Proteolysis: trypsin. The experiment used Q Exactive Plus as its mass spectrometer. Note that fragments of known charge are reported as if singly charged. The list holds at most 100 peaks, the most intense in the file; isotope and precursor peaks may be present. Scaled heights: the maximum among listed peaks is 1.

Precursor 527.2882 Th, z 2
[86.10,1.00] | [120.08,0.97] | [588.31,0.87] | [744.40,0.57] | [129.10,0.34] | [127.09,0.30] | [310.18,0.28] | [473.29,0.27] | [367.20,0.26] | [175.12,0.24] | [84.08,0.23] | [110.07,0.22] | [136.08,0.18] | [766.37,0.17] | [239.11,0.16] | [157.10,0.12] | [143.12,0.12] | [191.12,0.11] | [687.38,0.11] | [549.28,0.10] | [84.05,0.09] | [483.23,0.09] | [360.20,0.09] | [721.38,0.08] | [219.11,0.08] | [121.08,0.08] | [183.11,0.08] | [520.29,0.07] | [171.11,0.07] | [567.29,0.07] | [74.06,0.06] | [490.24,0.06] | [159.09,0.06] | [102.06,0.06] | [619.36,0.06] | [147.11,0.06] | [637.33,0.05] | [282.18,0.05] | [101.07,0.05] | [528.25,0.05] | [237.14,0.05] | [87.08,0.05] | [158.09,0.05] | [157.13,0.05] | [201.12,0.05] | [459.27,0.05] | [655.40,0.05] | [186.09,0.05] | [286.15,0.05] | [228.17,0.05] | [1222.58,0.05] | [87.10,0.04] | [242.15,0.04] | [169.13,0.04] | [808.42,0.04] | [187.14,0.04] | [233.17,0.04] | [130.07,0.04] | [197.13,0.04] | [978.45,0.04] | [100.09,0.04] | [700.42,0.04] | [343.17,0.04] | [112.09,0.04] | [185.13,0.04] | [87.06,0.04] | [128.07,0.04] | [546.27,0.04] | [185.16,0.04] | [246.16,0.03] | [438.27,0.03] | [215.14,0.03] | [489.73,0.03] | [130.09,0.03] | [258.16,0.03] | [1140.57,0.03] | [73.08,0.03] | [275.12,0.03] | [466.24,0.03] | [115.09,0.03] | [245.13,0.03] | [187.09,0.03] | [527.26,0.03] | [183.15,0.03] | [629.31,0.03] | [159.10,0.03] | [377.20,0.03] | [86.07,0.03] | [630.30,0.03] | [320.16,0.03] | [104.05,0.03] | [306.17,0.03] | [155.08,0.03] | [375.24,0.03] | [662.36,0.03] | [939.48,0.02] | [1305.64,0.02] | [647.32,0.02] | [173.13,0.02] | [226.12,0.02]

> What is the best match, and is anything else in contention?
[Gln->pyro-Glu]-QVVGVDINAR (confidence 0.99)

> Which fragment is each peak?
175.12 [y1]; 246.16 [y2]; 360.20 [y3]; 473.29 [y4]; 588.31 [y5]; 687.38 [y6]; 744.40 [y7]; 310.18 [b3]; 367.20 [b4]; 808.42 [b8]; 158.09 [y1-NH3]; 84.05 [a1]; 183.11 [a2]; 282.18 [a3]; 129.10 [int(VG-CO)]; 157.10 [int(VG)]; 186.09 [int(NA)]; 86.10 [imm L/I]; 87.06 [imm N]; 101.07 [imm Q]; 112.09 [imm R-NH3]; 87.10 [imm L/I iso1]